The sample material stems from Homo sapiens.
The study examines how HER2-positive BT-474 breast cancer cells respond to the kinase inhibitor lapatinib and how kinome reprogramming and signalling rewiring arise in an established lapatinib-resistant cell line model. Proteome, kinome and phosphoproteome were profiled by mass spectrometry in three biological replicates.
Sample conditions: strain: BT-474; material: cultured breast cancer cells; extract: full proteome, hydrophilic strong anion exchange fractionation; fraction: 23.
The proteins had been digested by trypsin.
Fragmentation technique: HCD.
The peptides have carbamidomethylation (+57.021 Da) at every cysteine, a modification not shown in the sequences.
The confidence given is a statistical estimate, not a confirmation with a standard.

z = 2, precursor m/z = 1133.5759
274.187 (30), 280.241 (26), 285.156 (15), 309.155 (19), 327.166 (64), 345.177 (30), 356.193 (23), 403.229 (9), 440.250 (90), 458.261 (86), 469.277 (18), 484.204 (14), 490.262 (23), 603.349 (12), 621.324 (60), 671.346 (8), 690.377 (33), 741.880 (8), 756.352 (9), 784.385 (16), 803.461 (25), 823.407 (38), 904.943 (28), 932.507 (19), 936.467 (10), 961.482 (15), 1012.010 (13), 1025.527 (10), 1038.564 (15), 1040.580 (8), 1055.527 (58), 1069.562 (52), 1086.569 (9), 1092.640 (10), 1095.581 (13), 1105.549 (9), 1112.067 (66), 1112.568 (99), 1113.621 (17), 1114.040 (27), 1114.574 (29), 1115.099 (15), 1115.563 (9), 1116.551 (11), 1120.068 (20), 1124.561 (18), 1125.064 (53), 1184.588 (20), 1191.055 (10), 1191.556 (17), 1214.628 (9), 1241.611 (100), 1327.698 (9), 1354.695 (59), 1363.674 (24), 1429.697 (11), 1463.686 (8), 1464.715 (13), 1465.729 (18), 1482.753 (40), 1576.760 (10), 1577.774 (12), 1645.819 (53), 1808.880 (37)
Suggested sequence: [+43.0058]-ISTLYYQLGDHELSLSEVR (confident, 99%)
Mods: carbamylation on the N-terminus; Calculated mass: 2265.1277 Da; Error: +4.2 ppm; Protein: DnaJ homolog subfamily C member 3 (DNAJC3, Q13217); Residues: 228-246; Stretches of unproven order: V18-R19
Fragment ions: 274.187 (y2), 327.166 (b3-H2O), 345.177 (b3), 403.229 (y3), 440.250 (b4-H2O), 458.261 (b4), 490.262 (y4), 603.349 (y5), 621.324 (b5), 690.377 (y6), 741.880 (y13++), 784.385 (b6), 803.461 (y7), 823.407 (y14++), 904.943 (y15++), 932.507 (y8), 961.482 (y16++), 1012.010 (y17++), 1025.527 (b8), 1055.527 (y18++), 1069.562 (y9), 1124.561 (prec-H2O++), 1125.064 (prec-NH3++), 1184.588 (y10), 1241.611 (y11), 1354.695 (y12), 1463.686 (b12), 1465.729 (y13-NH3), 1482.753 (y13), 1576.760 (b13), 1577.774 (b13 isotope), 1645.819 (y14), 1808.880 (y15)